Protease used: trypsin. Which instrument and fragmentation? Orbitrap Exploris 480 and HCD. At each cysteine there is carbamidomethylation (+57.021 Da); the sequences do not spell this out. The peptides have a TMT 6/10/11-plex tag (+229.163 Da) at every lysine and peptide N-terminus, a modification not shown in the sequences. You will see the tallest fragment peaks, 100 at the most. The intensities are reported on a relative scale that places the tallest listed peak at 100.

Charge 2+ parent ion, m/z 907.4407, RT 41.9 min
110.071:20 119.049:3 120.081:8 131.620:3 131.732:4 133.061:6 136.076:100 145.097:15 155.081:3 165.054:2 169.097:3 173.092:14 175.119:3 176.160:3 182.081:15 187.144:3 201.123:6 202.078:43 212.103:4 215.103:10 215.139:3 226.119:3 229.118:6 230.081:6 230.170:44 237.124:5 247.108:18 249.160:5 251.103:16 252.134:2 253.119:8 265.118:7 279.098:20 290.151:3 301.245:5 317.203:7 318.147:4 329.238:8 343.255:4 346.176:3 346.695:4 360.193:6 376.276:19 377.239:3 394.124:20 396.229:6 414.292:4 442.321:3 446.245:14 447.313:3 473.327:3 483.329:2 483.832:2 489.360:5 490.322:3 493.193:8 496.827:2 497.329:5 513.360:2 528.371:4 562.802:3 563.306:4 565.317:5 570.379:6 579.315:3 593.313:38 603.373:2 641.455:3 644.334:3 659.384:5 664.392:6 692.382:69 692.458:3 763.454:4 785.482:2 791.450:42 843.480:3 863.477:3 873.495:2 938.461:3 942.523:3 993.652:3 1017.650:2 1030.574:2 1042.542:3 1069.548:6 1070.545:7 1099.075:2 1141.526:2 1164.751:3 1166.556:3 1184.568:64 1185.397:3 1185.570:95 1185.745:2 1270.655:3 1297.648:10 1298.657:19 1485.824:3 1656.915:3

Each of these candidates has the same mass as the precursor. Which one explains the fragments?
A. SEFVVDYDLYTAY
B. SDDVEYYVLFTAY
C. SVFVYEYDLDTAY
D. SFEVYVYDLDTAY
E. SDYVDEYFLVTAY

A (SEFVVDYDLYTAY).

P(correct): 0.99
Ions assigned: y1 = 182.081; y2 = 253.119; b1 = 317.203; b2 = 446.245; b3 = 593.313; b4 = 692.382; b5 = 791.450; b7 = 1069.548; b8 = 1184.568; b9 = 1297.648; b8-H2O = 1166.556; a3 = 565.317; a5 = 763.454; internal DYD = 394.124; internal VDYD = 493.193; imm. F = 120.081; imm. Y = 136.076; whole tag = 230.170; b7 isotope = 1070.545